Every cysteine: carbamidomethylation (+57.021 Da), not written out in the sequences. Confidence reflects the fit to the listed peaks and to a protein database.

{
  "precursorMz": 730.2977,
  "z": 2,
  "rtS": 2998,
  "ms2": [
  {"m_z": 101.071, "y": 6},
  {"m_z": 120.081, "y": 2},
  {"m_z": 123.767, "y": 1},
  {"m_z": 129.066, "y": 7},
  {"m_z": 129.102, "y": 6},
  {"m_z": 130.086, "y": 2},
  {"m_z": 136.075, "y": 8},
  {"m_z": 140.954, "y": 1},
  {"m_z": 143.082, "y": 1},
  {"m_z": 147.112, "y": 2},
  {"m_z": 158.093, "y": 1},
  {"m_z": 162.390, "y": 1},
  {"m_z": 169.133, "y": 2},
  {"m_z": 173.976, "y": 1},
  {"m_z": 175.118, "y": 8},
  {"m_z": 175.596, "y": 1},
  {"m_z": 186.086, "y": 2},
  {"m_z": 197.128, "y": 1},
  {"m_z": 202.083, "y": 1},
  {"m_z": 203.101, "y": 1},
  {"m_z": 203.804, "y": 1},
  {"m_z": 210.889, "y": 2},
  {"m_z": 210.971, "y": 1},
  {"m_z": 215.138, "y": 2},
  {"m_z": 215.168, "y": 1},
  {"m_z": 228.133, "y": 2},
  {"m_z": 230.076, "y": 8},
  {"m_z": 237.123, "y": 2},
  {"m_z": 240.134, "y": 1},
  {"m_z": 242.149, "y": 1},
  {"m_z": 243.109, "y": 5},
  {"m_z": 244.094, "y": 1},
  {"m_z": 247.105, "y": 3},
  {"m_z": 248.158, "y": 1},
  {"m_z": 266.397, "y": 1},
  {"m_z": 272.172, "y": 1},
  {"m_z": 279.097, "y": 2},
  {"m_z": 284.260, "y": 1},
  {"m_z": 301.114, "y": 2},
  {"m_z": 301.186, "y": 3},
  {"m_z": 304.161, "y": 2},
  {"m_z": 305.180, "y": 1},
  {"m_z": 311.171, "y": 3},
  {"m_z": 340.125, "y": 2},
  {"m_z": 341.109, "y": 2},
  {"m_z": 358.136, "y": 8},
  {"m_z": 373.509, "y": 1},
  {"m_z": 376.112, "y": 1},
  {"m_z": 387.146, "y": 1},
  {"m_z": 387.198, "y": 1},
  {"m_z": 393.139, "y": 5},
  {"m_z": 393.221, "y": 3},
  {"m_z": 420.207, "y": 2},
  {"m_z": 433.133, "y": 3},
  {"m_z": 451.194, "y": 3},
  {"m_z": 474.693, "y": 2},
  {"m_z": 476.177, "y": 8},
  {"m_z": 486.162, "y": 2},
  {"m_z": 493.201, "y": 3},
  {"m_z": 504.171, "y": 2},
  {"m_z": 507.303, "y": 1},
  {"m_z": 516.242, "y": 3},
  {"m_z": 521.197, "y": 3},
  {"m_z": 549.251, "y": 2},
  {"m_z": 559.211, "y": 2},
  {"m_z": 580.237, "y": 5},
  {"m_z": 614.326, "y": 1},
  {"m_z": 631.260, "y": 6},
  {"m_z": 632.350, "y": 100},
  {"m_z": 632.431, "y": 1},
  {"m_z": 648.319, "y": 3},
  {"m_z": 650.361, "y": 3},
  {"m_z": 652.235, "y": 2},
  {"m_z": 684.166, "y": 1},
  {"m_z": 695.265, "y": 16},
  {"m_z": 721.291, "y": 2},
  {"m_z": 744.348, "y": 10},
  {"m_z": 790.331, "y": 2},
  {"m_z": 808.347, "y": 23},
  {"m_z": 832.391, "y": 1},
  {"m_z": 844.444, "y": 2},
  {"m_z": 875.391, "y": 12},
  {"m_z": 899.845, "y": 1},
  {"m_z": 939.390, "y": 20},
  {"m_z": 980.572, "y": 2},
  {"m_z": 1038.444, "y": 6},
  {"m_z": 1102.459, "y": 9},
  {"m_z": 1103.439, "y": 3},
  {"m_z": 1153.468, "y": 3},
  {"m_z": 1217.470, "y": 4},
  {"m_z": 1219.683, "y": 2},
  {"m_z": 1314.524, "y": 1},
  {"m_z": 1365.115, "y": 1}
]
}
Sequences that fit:
  GANDYMLDEM[Oxidation]ER: secure, 99%
Mods: oxidation on M10 | Elemental formula: C58H90N16O24S2 | Calculated mass: 1458.5755 Da | Mass error: +3.6 ppm | Cleavages seen: 10 of 11 | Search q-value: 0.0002 | Residues the ladder does not order: G1-A2
Fragment matches: 101.07 [a2] | 129.07 [b2] | 136.08 [Y immonium] | 158.09 [y1-NH3] | 175.12 [y1] | 243.11 [b3] | 301.11 [internal-AND] | 304.16 [y2] | 340.13 [b4-H2O] | 341.11 [b4-NH3] | 358.14 [b4] | 387.20 [y3-CH4SO] | 393.14 [internal-NDY] | 451.19 [y3] | 493.20 [a5] | 504.17 [b5-NH3] | 516.24 [y4-CH4SO] | 521.20 [b5] | 580.24 [y4] | 652.24 [b6] | 695.27 [y5] | 721.29 [precursor-H2O²⁺] | 744.35 [y6-CH4SO] | 790.33 [y6-H2O] | 808.35 [y6] | 875.39 [y7-CH4SO] | 939.39 [y7] | 1102.46 [y8] | 1217.47 [y9]

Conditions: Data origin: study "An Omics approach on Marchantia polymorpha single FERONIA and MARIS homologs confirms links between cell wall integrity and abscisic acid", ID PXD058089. Sample origin: Marchantia polymorpha. Recorded for this sample: run type: fraction series; material: thallus with rhizoids; pooled conditions: Tak-1, Tak-2, Mpfer-1, Mpmri-1; extract: strong cation exchange fractionation; fraction: SCX fraction 5. Proteins were subjected to digestion with trypsin. The spectra come from Q Exactive Plus, and fragmentation was by HCD.